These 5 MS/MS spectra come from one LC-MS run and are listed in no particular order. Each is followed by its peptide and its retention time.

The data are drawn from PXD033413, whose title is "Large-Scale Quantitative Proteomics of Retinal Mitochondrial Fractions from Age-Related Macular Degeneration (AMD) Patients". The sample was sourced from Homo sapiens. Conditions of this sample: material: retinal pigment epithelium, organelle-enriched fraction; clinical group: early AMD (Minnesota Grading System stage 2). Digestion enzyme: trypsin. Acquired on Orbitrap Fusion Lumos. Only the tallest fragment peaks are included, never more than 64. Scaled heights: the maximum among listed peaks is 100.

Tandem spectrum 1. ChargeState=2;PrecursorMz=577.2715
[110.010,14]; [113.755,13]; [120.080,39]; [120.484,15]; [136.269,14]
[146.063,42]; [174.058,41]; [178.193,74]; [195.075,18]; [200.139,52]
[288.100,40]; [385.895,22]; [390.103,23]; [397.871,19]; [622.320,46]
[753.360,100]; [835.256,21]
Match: [+42.0106]-MNIMDFNVK, firm
Identified fragments:
753.360	y6
622.320	y5
146.063	a1
174.058	b1
288.100	b2
120.080	immonium F
Recorded at 133.8 min

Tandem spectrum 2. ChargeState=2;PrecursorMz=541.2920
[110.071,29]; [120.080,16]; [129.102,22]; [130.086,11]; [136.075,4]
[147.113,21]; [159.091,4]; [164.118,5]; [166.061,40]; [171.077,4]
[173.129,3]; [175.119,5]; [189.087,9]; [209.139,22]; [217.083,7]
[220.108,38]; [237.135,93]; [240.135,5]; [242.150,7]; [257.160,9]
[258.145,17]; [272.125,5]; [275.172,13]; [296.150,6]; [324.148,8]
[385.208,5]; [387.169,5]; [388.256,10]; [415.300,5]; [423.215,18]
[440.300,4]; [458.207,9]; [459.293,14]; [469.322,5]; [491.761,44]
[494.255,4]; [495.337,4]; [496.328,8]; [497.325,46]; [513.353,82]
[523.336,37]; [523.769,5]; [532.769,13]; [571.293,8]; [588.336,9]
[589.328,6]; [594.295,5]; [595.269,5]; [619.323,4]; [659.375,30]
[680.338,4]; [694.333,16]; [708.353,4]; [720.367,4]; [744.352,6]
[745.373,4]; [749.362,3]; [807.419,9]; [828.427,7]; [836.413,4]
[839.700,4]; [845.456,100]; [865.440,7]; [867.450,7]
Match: VHWAEALQK, firm
Identified fragments:
845.456	y7
237.135	b2
491.761	y8(2+)
659.375	y6
110.071	immonium H
209.139	a2
129.102	y1-18
147.113	y1
423.215	b3
258.145	y2-17
694.333	b6
459.293	y4
275.172	y2
130.086	y1-17
388.256	y3
458.207	internal WAEA
257.160	y2-18
588.336	y5
807.419	b7
324.148	internal HW
242.150	internal LQ
828.427	y7-17
296.150	internal HW-28
385.208	internal AEAL
272.125	internal AEA
387.169	internal WAE
494.255	b4
159.091	immonium W
Recorded at 34.6 min

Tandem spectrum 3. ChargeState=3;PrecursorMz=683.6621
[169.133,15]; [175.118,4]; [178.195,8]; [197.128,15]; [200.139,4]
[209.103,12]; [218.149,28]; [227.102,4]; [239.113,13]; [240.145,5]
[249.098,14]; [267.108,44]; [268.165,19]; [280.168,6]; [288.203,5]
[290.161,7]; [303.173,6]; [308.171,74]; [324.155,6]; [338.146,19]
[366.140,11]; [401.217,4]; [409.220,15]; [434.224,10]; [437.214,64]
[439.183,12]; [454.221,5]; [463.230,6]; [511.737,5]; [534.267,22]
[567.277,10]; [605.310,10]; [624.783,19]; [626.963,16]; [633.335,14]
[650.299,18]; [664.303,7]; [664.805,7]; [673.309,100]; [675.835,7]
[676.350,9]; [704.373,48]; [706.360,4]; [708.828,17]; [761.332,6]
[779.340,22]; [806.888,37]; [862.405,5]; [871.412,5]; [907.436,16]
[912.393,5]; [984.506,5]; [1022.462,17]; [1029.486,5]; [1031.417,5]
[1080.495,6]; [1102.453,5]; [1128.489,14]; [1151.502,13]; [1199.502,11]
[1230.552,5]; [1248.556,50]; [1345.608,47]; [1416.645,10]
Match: VAHEPVAPPEDKESESEAK, firm
Identified fragments:
673.309	y12(2+)
308.171	b3
437.214	b4
1248.556	y11
704.373	b7
1345.608	y12
267.108	internal HE
806.888	y15(2+)
218.149	y2
534.267	b5
779.340	y7
268.165	internal PVA
624.783	y11(2+)
338.146	internal AHE
650.299	y6
1022.462	y9
708.828	y13(2+)
907.436	y8
626.963	y17(3+)
169.133	internal PV-28
409.220	a4
197.128	internal PV
249.098	internal HE-18
633.335	b6
239.113	internal HE-28
1151.502	y10
439.183	internal PPED
209.103	y4-17(2+)
434.224	y4
1416.645	y13
567.277	internal PPEDK
664.805	y12-18(2+) isotope
290.161	b3-18
664.303	y12-18(2+)
463.230	internal HEPV
761.332	y7-18
324.155	internal PPE
1230.552	y11-18
862.405	y16-18(2+)
871.412	y16(2+)
511.737	y9(2+)
454.221	y8(2+)
227.102	internal EP
200.139	y2-18
401.217	b8(2+)
Recorded at 23.3 min

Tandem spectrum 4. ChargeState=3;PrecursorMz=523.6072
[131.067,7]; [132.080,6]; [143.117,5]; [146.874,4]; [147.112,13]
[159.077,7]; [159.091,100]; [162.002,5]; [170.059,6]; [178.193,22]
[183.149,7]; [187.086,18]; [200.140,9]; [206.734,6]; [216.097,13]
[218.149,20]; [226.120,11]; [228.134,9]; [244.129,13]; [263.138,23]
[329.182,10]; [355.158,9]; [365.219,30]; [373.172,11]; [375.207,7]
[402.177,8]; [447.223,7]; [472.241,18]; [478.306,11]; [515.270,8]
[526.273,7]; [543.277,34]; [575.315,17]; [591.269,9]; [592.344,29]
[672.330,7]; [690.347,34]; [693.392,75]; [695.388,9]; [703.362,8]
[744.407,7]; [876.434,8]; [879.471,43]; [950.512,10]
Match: DKEVAFWTNLFAK, firm
Identified fragments:
159.091	immonium W
693.392	y6
879.471	y7
543.277	b5
690.347	b6
365.219	y3
592.344	y5
263.138	b5-18(2+)
218.149	y2
472.241	b4
187.086	b3(2+)
575.315	y5-17
244.129	b2
216.097	internal TN
147.112	y1
373.172	b3
478.306	y4
226.120	b2-18
329.182	internal TNL
200.140	y2-18
228.134	internal NL
355.158	b3-18
876.434	b7
402.177	internal WTN
447.223	internal EVAF
672.330	b6-18
Recorded at 122.5 min

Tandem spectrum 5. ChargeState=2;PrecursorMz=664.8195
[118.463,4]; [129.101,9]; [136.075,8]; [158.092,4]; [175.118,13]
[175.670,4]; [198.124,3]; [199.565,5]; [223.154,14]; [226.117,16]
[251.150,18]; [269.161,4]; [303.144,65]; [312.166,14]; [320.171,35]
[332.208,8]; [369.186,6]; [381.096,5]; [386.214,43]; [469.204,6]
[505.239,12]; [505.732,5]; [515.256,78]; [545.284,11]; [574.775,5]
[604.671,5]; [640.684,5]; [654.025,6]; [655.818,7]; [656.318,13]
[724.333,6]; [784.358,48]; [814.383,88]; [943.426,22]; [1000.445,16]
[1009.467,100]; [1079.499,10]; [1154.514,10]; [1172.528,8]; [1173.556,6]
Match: YRPQPGDEGPGR, firm
Identified fragments:
1009.467	y10
814.383	b7
515.256	y5
303.144	b2-17
784.358	y8
386.214	y4
320.171	b2
943.426	b8
226.117	internal PQ
1000.445	b9
312.166	y3-17
175.118	y1
505.239	y10(2+)
545.284	b4
1079.499	b10-18
1154.514	b11
136.075	immonium Y
655.818	p-18(2+)
369.186	y4-17
574.775	y11-17(2+)
158.092	y1-17
198.124	internal PQ-28
Recorded at 22.2 min